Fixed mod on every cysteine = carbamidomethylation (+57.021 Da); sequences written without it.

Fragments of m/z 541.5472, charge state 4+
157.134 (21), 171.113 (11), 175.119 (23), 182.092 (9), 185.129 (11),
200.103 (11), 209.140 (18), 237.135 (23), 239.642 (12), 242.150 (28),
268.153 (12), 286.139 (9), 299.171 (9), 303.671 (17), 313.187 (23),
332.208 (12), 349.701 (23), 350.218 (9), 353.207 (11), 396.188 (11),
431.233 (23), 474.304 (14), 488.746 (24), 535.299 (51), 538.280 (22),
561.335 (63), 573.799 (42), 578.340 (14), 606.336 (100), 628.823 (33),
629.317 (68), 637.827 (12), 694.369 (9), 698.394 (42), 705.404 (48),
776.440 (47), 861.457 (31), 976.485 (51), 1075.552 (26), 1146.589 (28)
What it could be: {"HVLQGAVALQAVDYHSSLVR": "99%"}
Calculated monoisotopic mass: 2162.1596 Da
Precursor error: +0.0 ppm
Explained intensity: 98%
Cleavages seen: 16 of 19
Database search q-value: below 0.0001
Measured neutral mass: 2162.160 Da
Order not shown by the fragments: H1-V2, S17-V19
Fragment assignments:
175.119 → y1
474.304 → y4
561.335 → y5
698.394 → y6
349.701 → y6^2
861.457 → y7
431.233 → y7^2
976.485 → y8
488.746 → y8^2
1075.552 → y9
538.280 → y9^2
1146.589 → y10
573.799 → y10^2
637.827 → y11^2
694.369 → y12^2
237.135 → b2
350.218 → b3
239.642 → b4^2
535.299 → b5
268.153 → b5^2
606.336 → b6
303.671 → b6^2
705.404 → b7
353.207 → b7^2
776.440 → b8
628.823 → y11-H2O^2
629.317 → y11-NH3^2
332.208 → b3-H2O
209.140 → a2
578.340 → a6
157.134 → internal-AL-CO
171.113 → internal-AV
185.129 → internal-AL
200.103 → internal-QA
242.150 → internal-LQ
286.139 → internal-AVD
299.171 → internal-LQG
313.187 → internal-ALQ

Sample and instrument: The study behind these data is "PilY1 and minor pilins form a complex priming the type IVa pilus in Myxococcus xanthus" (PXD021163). Material from Myxococcus xanthus DK 1622 was analysed. Experimental condition: strain: DK1622 derivative. Proteins were cut into peptides with trypsin. Instrument | Q Exactive.